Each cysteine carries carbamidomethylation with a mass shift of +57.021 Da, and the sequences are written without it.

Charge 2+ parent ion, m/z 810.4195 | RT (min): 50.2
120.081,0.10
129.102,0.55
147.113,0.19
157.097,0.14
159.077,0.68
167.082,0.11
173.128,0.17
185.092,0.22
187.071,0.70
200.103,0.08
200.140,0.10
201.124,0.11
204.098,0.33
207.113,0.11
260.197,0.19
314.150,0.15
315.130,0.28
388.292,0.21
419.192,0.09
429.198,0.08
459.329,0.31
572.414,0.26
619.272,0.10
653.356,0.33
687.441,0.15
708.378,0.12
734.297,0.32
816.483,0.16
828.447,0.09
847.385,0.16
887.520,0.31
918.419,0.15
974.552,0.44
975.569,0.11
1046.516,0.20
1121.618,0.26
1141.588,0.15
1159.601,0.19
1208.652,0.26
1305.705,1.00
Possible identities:
- DAQPSFSAEDIAKIK | 0.99
Formula: C71H114N18O25
Intensity explained: 77%
Backbone bonds with an ion: 13 of 14
Source protein: DNA replication licensing factor MCM3 (MCM3, P25205)
Protein positions: 271-285
Ion assignments:
120.081,0.10 Imm-F
129.102,0.55 y1-H2O
147.113,0.19 y1
157.097,0.14 internal PS-CO
159.077,0.68 a2
167.082,0.11 internal PS-H2O
173.128,0.17 unassigned
185.092,0.22 internal PS
187.071,0.70 b2
200.103,0.08 internal AQ
200.140,0.10 internal AK
201.124,0.11 unassigned
204.098,0.33 unassigned
207.113,0.11 unassigned
260.197,0.19 y2
314.150,0.15 unassigned
315.130,0.28 b3
388.292,0.21 y3
419.192,0.09 internal PSFS
429.198,0.08 internal AEDI
459.329,0.31 y4
572.414,0.26 y5
619.272,0.10 internal PSFSAE
653.356,0.33 y12^2+
687.441,0.15 y6
708.378,0.12 y13-H2O^2+
734.297,0.32 unassigned
816.483,0.16 y7
828.447,0.09 unassigned
847.385,0.16 unassigned
887.520,0.31 y8
918.419,0.15 unassigned
974.552,0.44 y9
975.569,0.11 unassigned
1046.516,0.20 unassigned
1121.618,0.26 y10
1141.588,0.15 unassigned
1159.601,0.19 unassigned
1208.652,0.26 y11
1305.705,1.00 y12

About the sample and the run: The sample was obtained from Homo sapiens. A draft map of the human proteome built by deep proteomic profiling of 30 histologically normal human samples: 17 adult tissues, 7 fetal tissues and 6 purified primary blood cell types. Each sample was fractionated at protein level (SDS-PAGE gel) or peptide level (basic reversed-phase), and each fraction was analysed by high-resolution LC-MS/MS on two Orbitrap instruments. Recorded for this sample: clinical group: histologically normal; time: fetal; material: ovary; extract: basic reversed-phase peptide fractionation; method: basic reversed-phase fractionation, LTQ Orbitrap Elite; fraction: 06. For digestion, trypsin was used. Ions fragmented via HCD.